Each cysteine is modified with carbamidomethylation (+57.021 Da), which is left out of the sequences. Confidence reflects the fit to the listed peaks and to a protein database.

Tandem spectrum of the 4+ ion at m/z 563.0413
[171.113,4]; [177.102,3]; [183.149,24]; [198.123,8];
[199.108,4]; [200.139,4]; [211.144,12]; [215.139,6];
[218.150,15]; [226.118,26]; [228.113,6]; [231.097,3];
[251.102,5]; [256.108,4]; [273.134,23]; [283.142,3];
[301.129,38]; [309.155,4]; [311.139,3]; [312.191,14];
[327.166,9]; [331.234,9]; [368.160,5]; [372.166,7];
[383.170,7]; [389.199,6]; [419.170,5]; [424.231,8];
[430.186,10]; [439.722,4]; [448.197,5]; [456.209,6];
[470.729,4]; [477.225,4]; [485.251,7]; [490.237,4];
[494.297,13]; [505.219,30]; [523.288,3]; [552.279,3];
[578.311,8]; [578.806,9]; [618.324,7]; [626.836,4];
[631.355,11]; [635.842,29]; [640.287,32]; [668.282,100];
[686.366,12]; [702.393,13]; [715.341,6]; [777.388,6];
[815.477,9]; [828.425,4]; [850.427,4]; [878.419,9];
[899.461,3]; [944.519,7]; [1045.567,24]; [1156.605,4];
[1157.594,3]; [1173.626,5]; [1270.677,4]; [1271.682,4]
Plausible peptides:
1. HYFGYPITPQTEIAHYLAK [99%]
Modified residues: none | Molecular formula: C108H153N25O28 | Calculated mass: 2248.1317 Da | Precursor error: +2.0 ppm | Explained intensity: 90% | Backbone bonds with an ion: 16 of 18 | Protein match: Pyruvate flavodoxin/ferredoxin oxidoreductase domain protein (Cthe_0866, A3DDS1) | Observed mass: 2248.136 Da | Order taken from the database: H1-Y2, A18-K19
Labelled peaks:
* 171.113 = TP-CO internal
* 183.149 = PI-CO internal
* 198.123 = PQ-CO internal
* 199.108 = TP internal
* 200.139 = y2-H2O
* 211.144 = PI internal
* 215.139 = IT internal
* 218.150 = y2
* 226.118 = PQ internal
* 231.097 = TE internal
* 273.134 = a2
* 283.142 = YF-CO internal
* 301.129 = b2
* 309.155 = TPQ-H2O internal
* 311.139 = YF internal
* 312.191 = PIT internal
* 327.166 = TPQ internal
* 331.234 = y3
* 368.160 = YFG internal
* 372.166 = AHY internal
* 383.170 = b6++
* 424.231 = y11+++
* 430.186 = b3-H2O
* 448.197 = b3
* 456.209 = PQTE internal
* 477.225 = a4
* 485.251 = IAHY internal
* 490.237 = b8++
* 494.297 = y4
* 505.219 = b4
* 523.288 = y9++
* 578.311 = y10-H2O++
* 578.806 = y10-NH3++
* 626.836 = y11-H2O++
* 631.355 = y5
* 635.842 = y11++
* 640.287 = a5
* 668.282 = b5
* 686.366 = y12++
* 702.393 = y6
* 815.477 = y7
* 850.427 = a7
* 878.419 = b7
* 944.519 = y8
* 1045.567 = y9
* 1156.605 = y10-NH3
* 1173.626 = y10
* 1270.677 = y11
* 1271.682 = y11 iso1

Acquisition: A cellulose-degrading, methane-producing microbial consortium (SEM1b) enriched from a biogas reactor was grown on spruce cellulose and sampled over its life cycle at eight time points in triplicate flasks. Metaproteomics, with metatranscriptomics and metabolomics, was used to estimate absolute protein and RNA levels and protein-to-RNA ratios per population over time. The sample: organism: SEM1b microbial consortium (Ruminiclostridium thermocellum, Coprothermobacter proteolyticus, Methanothermobacter thermautotrophicus and others); material: cells from culture; medium: spruce cellulose medium; time: 13 h. The enzyme used for digestion was trypsin. Recorded with HCD fragmentation (instrument: Q Exactive).